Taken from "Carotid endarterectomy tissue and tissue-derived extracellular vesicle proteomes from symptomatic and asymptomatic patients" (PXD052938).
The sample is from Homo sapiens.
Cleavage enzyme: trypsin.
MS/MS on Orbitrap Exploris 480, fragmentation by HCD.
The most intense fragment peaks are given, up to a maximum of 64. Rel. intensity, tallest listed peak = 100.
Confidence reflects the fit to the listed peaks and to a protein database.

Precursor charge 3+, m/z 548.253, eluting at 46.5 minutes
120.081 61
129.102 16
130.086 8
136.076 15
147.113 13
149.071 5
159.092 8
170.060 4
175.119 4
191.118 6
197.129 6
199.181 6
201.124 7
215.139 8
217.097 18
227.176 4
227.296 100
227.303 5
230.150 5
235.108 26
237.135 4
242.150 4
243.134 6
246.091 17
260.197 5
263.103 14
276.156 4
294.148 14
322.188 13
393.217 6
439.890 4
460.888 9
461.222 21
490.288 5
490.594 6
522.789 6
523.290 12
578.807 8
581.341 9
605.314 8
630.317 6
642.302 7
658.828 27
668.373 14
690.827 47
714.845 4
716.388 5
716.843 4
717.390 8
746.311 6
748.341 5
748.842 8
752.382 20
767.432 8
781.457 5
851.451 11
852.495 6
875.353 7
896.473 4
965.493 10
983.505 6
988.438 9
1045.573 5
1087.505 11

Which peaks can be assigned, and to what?
147.11 → y1 +K
294.15 → y2 +M(+15.99)
393.22 → y3 +V
642.30 → y10^2
690.83 → y11^2 +P
460.89 → y11^3
748.34 → y12^2 +D
263.10 → b2 +FD
129.10 → y1-H2O
130.09 → y1-NH3
230.15 → y2-CH4SO
658.83 → y11-CH4SO^2
235.11 → a2
746.31 → int PDRFDD
120.08 → F immonium
748.84 → y12^2 13C

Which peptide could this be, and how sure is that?
FDPDRFDDELVM(+15.99)K
Certainty: 0.99
Close rivals: none found
Probable co-eluting peptide: MNVFDTELK, charge 2, m/z 548.77; its peaks: b2 246.09, y2 260.20, y4 490.29, y5 605.31, y6 752.38, y7 851.45, y8 965.49